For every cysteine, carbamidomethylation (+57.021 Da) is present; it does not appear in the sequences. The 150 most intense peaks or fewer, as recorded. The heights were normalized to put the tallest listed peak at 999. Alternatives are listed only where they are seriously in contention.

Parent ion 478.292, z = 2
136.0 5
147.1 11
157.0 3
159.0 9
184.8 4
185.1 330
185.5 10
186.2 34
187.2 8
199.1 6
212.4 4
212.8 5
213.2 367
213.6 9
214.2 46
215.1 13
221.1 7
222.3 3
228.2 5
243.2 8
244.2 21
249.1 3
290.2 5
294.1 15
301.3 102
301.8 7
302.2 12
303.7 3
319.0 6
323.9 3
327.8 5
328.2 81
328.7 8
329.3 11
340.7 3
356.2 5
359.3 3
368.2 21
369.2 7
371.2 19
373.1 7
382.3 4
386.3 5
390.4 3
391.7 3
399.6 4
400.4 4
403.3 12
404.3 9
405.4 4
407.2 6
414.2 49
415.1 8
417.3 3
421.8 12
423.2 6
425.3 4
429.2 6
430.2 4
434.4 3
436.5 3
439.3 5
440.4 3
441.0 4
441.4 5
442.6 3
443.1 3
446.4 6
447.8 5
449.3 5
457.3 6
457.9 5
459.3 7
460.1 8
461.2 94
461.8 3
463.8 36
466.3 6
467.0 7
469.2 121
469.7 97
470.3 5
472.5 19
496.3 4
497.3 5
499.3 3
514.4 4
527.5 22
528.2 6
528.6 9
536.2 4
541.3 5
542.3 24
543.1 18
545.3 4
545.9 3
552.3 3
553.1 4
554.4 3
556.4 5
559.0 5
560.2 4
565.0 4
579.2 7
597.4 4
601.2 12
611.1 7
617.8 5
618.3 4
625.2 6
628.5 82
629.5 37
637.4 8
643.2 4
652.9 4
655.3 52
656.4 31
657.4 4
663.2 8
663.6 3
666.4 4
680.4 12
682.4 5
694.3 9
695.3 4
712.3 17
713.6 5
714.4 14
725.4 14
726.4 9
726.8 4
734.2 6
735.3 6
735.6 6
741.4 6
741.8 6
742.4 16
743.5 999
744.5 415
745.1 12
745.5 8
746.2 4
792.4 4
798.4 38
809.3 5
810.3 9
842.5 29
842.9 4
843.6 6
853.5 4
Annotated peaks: 743.5 is y7; 744.5 is y7 M+1; 213.2 is b2; 185.1 is a2; 469.2 is precursor-H2O 2+; 301.3 is y3; 628.5 is y6; 328.2 is b3; 655.3 is b6; 414.2 is y4; 629.5 is y6 M+1; 842.5 is y8; 542.3 is b5; 527.5 is y5; 244.2 is y2; 415.1 is y4 M+1
Putative peptide: LVDTLLGPK, probability 99%
Mods: none
Elemental formula: C44H78N10O13
Bonds covered: 7 of 8
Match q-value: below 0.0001
From protein: Translocation protein SEC62 (AB1Y20_014822, A0AB34JYK9)
Location: 62-70
Species: Prymnesium parvum
Observed mass: 954.569 Da
Order not fixed by the main ion series: P8-K9

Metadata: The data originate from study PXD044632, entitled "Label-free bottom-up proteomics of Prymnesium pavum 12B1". Species: Prymnesium parvum. Experimental condition: strain: 12B1; material: lyophilized cell pellet; extract: tryptic peptides (urea/SDS lysate). Digestion: trypsin. The fragmentation method was CID, and the measurements were made on Orbitrap Fusion. Low-resolution MS/MS; allow 0.5 m/z on fragment masses.